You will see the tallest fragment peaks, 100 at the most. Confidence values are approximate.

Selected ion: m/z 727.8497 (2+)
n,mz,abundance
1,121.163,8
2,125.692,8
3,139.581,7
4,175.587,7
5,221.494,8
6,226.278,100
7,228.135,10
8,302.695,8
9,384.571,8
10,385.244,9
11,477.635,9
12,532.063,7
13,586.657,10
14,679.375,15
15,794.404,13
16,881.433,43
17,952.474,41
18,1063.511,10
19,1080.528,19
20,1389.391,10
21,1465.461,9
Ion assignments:
679.375: y5
794.404: y6
881.433: y7
952.474: y8
1080.528: y9
228.135: b3
1063.511: y9-NH3
Assignment: LGGM(+15.99)QASDIDIYR
Certainty: 99%
Modified residues: oxidation on M4
Molecular formula: C61H99N17O22S
Calculated mass: 1453.6871 Da
Mass error: -1.6 ppm
Intensity explained: 42%
Protein match: ATP-dependent Clp protease proteolytic subunit (CHLRE_03g204350v5, A8IXD6)
Position in protein: 163-175
Precursor neutral mass: 1453.685 Da
Order not shown by the fragments: L1-G3, I9-R13

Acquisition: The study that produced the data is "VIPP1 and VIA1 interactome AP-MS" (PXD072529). The study's record names Synechocystis sp. PCC 6803 and Chlamydomonas reinhardtii. The sample: extract: co-immunoprecipitation eluate, in-gel trypsin digest. The digestion used trypsin. Fragmentation: HCD.